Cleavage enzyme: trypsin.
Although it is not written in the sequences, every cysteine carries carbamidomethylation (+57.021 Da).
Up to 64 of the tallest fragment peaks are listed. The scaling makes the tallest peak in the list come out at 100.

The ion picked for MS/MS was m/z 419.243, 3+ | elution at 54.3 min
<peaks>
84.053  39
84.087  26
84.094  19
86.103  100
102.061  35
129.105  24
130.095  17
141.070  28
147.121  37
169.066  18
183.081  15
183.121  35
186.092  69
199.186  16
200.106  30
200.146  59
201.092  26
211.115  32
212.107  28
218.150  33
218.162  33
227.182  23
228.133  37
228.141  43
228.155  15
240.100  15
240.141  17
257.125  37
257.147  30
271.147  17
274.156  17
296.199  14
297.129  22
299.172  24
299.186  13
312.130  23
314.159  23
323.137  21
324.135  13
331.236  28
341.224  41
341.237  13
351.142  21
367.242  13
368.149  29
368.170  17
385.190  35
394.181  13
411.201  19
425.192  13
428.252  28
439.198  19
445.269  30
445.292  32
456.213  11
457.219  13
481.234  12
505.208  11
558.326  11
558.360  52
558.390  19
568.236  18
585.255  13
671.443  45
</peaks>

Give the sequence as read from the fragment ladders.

The precursor's neutral mass is 1254.707 Da, given m/z 419.243 and charge 3+.

y ions read from the C-terminal end; the starting point is water plus a proton (19.018):
y2 218.150: +199.132 = maybe A + K; order not shown
y3 331.236: +113.086 = L/I
y4 445.269: +114.033 = N
y5 558.360: +113.091 = L/I
y6 671.443: +113.083 = L/I
From: last y ion; to: whole peptide (MH+); difference: 584.27 = a gap of unknown composition

b ladder, starting at 1.007 for a proton, read from the N-terminus:
b2 186.092: +185.085 = maybe A + N, or G + Q; order not shown
b3 257.125: +71.033 = A
b4 385.190: +128.065 = Q
b5 456.213: +71.023 = A
b6 585.255: +129.042 = E

Combined: [185.085 Da]AQAELLNL[199.132 Da]. These steps give only the mass of each gap. Leu and Ile weigh the same, so both are written L.

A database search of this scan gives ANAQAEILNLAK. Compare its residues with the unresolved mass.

AN accounts for the 185.085 gap (calc. 185.080).
AK accounts for the 199.132 gap (calc. 199.132).
Total: 1254.693 Da calculated, 1254.707 Da from the precursor.

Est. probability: 99%
Fragment matches:
y1-H2O: 129.105
b2-NH3: 169.066
b2: 186.092
y2: 218.150
b3-NH3: 240.100
b3: 257.125
internal NLA: 299.172
y3: 331.236
internal ILN: 341.224
b4-NH3: 368.149
b4: 385.190
y4-NH3: 428.252
b5-NH3: 439.198
y4: 445.269
b5: 456.213
y5: 558.360
b6-NH3: 568.236
b6: 585.255
y6: 671.443